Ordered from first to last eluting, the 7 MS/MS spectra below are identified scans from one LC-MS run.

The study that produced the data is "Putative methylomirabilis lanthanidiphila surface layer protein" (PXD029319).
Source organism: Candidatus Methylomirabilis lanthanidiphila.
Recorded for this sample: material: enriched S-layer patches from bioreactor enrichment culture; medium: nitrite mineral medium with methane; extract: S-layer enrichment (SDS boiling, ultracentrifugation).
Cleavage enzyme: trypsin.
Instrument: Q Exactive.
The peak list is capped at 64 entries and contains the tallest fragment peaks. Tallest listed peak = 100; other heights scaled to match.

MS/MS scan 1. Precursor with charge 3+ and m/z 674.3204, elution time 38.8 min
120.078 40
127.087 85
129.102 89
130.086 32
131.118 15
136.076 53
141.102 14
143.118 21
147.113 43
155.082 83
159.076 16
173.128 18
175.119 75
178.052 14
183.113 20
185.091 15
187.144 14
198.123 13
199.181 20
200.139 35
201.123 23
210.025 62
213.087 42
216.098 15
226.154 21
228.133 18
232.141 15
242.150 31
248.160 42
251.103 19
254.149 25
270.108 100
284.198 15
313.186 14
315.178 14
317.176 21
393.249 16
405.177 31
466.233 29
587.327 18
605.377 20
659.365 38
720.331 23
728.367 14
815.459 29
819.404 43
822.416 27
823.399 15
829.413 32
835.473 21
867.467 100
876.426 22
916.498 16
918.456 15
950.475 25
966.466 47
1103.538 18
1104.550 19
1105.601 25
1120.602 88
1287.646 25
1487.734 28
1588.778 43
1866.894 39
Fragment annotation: 127.087 = a2 | 129.102 = y1-H2O | 130.086 = y1-NH3 | 136.076 = imm Y | 147.113 = y1 | 155.082 = b2 | 248.160 = y2 | 270.108 = b3 | 466.233 = y4 | 728.367 = y6 | 829.413 = y7 | 876.426 = y15^2+ | 966.466 = y8 | 1103.538 = y9 | 1104.550 = y9 iso1 | 1287.646 = y11 | 1487.734 = y13 | 1588.778 = y14
Hits:
  GPDYTAEALHHTYVSMTK - 99%
Formula: C89H133N23O29S
Source protein: Nitric-oxide reductase (MELA_02433, A0A564ZL32)

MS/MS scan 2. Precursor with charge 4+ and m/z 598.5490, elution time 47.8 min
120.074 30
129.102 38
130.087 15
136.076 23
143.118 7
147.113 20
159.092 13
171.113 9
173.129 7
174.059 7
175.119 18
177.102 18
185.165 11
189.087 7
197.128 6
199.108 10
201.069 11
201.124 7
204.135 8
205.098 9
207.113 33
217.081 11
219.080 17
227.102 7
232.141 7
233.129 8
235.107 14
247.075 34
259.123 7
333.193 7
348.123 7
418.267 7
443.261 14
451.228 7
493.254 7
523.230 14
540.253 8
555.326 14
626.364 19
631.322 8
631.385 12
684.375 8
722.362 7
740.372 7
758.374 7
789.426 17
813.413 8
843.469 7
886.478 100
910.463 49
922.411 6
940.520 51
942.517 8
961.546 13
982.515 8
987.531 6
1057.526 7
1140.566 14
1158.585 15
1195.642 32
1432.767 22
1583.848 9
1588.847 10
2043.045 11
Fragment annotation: 129.102 = y1-H2O | 130.087 = y1-NH3 | 136.076 = imm Y | 147.113 = y1 | 201.124 = y4-NH3^2+ | 219.080 = a2 | 247.075 = b2 | 348.123 = b3 | 418.267 = y4 | 540.253 = int. PYAHA | 555.326 = y5 | 626.364 = y6 | 789.426 = y7 | 886.478 = y8 | 987.531 = y9
Hits:
  MDTPELRPTTDFTPYAHATVK - 90%
Formula: C106H163N27O34S
Source protein: Methane monooxygenase (MELA_02441, A0A564ZMG2)

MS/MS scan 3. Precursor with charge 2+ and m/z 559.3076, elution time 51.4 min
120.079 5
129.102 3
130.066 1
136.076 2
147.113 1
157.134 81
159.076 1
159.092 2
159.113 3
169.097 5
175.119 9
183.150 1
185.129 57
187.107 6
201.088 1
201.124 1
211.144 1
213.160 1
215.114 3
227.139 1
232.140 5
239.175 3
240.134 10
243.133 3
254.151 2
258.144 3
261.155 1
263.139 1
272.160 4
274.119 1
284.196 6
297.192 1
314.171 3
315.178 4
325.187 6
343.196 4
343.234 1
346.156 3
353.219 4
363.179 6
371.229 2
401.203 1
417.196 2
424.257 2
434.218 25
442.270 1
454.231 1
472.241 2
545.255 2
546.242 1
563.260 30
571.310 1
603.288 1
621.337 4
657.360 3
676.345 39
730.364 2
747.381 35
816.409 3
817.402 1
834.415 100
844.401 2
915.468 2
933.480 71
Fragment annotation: 157.134 = a2 | 159.076 = int. SA | 159.113 = int. VS-CO | 169.097 = int. VS-H2O | 175.119 = y1 | 185.129 = b2 | 187.107 = int. VS | 201.088 = int. EA | 213.160 = int. IV | 215.114 = y2-NH3 | 232.140 = y2 | 240.134 = int. VSA-H2O | 243.133 = int. LE | 254.151 = int. SAL-H2O | 258.144 = int. VSA | 272.160 = int. SAL | 284.196 = b3 | 314.171 = int. ALE | 343.234 = a4 | 346.156 = y3-NH3 | 353.219 = b4-H2O | 363.179 = y3 | 371.229 = b4 | 401.203 = int. SALE | 417.196 = y4-NH3 | 424.257 = b5-H2O | 434.218 = y4 | 442.270 = b5 | 545.255 = y5-H2O | 563.260 = y5 | 676.345 = y6 | 747.381 = y7 | 816.409 = y8-H2O | 834.415 = y8 | 915.468 = y9-H2O | 933.480 = y9
Hits:
  AIVSALEAMGR - 99%
Formula: C47H84N14O15S
Source protein: ATP synthase subunit c (atpE, A0A564ZFB9)

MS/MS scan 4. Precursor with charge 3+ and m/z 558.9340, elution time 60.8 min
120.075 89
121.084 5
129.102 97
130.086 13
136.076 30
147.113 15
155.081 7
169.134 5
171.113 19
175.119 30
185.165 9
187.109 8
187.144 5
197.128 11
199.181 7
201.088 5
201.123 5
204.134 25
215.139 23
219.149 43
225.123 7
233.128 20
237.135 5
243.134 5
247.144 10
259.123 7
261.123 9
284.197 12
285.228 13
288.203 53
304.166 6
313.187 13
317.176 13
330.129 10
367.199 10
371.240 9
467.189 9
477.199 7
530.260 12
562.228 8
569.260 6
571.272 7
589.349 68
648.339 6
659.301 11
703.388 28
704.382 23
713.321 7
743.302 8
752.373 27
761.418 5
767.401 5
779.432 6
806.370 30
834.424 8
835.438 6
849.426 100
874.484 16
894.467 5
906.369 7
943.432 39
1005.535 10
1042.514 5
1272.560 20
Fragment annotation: 129.102 = a2 | 130.086 = y1-NH3 | 136.076 = imm Y | 147.113 = y1 | 187.109 = y2-NH3 | 204.134 = y2 | 304.166 = b3 | 330.129 = int. VDD | 367.199 = y3 | 467.189 = int. DDVH | 477.199 = int. FVDD | 530.260 = y4 | 659.301 = y5 | 806.370 = y6 | 943.432 = y7 | 1042.514 = y8 | 1272.560 = y10
Hits:
  GVFVDDVHFEYYGK - 99%
Formula: C80H107N17O23
Source protein: Uncharacterized protein (MELA_02082, A0A564ZLG0)

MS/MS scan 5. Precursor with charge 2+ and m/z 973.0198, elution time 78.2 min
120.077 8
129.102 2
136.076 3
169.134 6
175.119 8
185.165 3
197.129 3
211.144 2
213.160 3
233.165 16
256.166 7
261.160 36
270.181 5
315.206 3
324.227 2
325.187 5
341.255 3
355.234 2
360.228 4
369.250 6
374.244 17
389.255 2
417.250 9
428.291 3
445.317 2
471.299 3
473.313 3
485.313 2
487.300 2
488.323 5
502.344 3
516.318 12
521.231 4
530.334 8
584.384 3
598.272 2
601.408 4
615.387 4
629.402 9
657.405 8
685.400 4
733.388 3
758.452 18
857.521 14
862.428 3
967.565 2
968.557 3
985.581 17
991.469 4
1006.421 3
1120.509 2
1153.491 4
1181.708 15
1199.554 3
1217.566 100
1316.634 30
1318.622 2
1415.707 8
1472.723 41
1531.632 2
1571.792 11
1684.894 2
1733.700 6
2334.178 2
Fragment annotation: 169.134 = int. VP-CO | 175.119 = y1 | 185.165 = int. LV-CO | 197.129 = int. VP | 213.160 = int. LV | 233.165 = a2 | 256.166 = int. VGV | 261.160 = b2 | 270.181 = int. LVG | 355.234 = int. VGVV | 360.228 = int. FLV | 369.250 = int. LVGV | 374.244 = b3 | 417.250 = int. FLVG | 445.317 = a4 | 473.313 = b4 | 521.231 = y5 | 530.334 = b5 | 598.272 = int. PEEEL | 601.408 = a6 | 629.402 = b6 | 733.388 = y7 | 862.428 = y8 | 991.469 = y9 | 1120.509 = y10 | 1199.554 = y11-H2O | 1217.566 = y11 | 1316.634 = y12 | 1415.707 = y13 | 1472.723 = y14 | 1571.792 = y15
Hits:
  IFLVGVVPEEELVSSGDR - 99%
Formula: C87H141N21O29
Source protein: Methane monooxygenase (MELA_02441, A0A564ZMG2)

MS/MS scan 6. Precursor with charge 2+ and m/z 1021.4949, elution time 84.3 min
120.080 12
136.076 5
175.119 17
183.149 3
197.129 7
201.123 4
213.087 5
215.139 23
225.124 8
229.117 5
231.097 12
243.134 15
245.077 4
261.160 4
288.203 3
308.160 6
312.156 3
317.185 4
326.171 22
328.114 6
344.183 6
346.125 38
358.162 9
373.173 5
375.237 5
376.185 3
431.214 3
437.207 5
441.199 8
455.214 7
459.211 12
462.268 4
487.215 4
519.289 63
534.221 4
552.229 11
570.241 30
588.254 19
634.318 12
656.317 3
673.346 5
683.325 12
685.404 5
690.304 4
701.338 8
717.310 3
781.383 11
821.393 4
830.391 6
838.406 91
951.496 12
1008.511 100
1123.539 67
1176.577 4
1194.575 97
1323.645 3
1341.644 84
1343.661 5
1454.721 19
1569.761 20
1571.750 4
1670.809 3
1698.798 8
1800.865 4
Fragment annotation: 120.080 = imm F | 175.119 = y1 | 201.123 = int. SI | 213.087 = int. TE-H2O | 215.139 = a2 | 225.124 = b2-H2O | 229.117 = int. DL | 231.097 = int. TE | 243.134 = b2 | 245.077 = int. ED | 261.160 = int. LF | 288.203 = y2 | 326.171 = b3-H2O | 328.114 = int. TED-H2O | 344.183 = b3 | 346.125 = int. TED | 358.162 = int. EDL | 375.237 = y3 | 376.185 = int. DLF | 455.214 = b4-H2O | 459.211 = int. LTED | 462.268 = y4 | 519.289 = y5 | 570.241 = b5-H2O | 588.254 = b5 | 634.318 = y6 | 673.346 = a6 | 683.325 = b6-H2O | 701.338 = b6 | 781.383 = y7 | 830.391 = b7-H2O | 838.406 = y8 | 951.496 = y9 | 1008.511 = y10 | 1123.539 = y11 | 1176.577 = y12-H2O | 1194.575 = y12 | 1323.645 = y13-H2O | 1341.644 = y13 | 1454.721 = y14 | 1569.761 = y15 | 1698.798 = y16
Hits:
  ELTEDLFADGIGFDGSSIR - 99%
Formula: C89H136N22O33
Source protein: Glutamine synthetase (glnA, A0A564ZKI3)

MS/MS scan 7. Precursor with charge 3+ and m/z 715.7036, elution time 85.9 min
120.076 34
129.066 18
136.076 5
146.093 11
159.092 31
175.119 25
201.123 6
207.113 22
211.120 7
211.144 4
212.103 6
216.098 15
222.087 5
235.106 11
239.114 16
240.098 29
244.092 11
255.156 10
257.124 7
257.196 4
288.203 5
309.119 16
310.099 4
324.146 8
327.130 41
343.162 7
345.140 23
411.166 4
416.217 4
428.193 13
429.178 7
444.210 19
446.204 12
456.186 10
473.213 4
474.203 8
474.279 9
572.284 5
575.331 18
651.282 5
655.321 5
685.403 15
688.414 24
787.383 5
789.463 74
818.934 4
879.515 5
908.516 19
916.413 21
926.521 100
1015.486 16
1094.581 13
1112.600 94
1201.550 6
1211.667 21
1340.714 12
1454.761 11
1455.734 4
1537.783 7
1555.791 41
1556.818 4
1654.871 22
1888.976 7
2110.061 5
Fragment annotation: 159.092 = imm W | 175.119 = y1 | 201.123 = int. VT | 207.113 = int. SF-CO | 216.098 = int. QS | 235.106 = int. SF | 239.114 = b2-H2O | 240.098 = b2-NH3 | 244.092 = int. NE | 257.124 = b2 | 288.203 = y2 | 324.146 = int. WH | 327.130 = b3-NH3 | 343.162 = int. NEV | 345.140 = int. TNE | 444.210 = int. VTNE | 473.213 = b4-H2O | 474.203 = b4-NH3 | 474.279 = y3 | 572.284 = b5-H2O | 575.331 = y4 | 688.414 = y5 | 787.383 = b7-H2O | 789.463 = y6 | 818.934 = y13-H2O^2+ | 908.516 = y7-H2O | 916.413 = b8-H2O | 926.521 = y7 | 1015.486 = b9-H2O | 1094.581 = y8-H2O | 1112.600 = y8 | 1211.667 = y9 | 1340.714 = y10 | 1454.761 = y11 | 1537.783 = y12-H2O | 1555.791 = y12 | 1654.871 = y13 | 1888.976 = y15
Hits:
  QQSFVTNEVWHTLTWLR - 99%
Formula: C99H145N27O27
Source protein: Nitric-oxide reductase (MELA_02434, A0A564ZL33)